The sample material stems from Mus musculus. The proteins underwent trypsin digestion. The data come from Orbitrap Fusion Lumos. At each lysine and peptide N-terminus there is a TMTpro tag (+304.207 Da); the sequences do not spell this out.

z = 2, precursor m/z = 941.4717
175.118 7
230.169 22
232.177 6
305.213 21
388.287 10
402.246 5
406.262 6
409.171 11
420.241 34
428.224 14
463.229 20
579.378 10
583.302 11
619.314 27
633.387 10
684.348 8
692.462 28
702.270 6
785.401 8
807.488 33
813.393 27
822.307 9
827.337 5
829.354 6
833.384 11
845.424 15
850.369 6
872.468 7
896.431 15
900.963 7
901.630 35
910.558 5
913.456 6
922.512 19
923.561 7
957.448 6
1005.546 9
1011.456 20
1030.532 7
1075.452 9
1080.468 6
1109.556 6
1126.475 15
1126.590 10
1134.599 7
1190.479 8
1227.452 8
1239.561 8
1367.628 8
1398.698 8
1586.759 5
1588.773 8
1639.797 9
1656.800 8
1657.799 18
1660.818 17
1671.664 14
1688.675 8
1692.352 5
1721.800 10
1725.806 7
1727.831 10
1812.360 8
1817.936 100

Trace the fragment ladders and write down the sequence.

Precursor neutral mass is 1880.929 Da (m/z 941.4717, charge state 2+).

Start at 19.018 (water plus a proton) and follow the y series from the C-terminus:
y2 579.378: +560.360 = a gap, perhaps K(+304.21) + Q
y3 692.462: +113.084 = L/I
y4 807.488: +115.026 = D
y5 922.512: +115.024 = possibly D
Whole peptide (MH+) minus the last y ion: 959.42 = an unresolved gap

b series, N-terminal residue first, counted from a proton (1.007):
b1 420.241: +419.234 = D with the terminal +304.21
b2 583.302: +163.061 = Y
b3 684.348: +101.046 = T
b4 813.393: +129.045 = E
b6 1075.452: +262.059 = a gap, perhaps D + M(+15.99)
b7 1190.479: +115.027 = D
The whole peptide (MH+ - H2O) lies 673.45 above the last b ion, matching an unresolved gap

b 813.393 plus y 922.512 differs from the neutral mass plus two protons by 147.04 = M(+15.99)

So far the sequence reads DYTEM[+15.9949]{115.024}DL{560.360}, with masses in place of the unread parts. Mass does not tell L from I, so L stands for either.

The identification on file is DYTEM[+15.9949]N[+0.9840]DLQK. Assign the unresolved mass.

115.024 Da is N[+0.9840], whose residues add up to 115.027.
560.360 Da is QK[+304.2071], whose residues add up to 560.361.
The peptide's calculated mass is 1880.932 Da.

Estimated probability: 99%
Marked peaks: whole tag (305.213), b(1) (420.241), y(2) (579.378), b(2) (583.302), b(3) (684.348), y(3) (692.462), a(4) (785.401), y(4) (807.488), b(4) (813.393), b(5)-CH4SO (896.431), y(5) (922.512), y(6)-CH4SO (1005.546), b(6)-CH4SO (1011.456), b(6) (1075.452), b(7)-CH4SO (1126.475), y(7)-CH4SO (1134.599), b(7) (1190.479), b(8)-CH4SO (1239.561), b(9)-CH4SO (1367.628), y(9)-CH4SO (1398.698)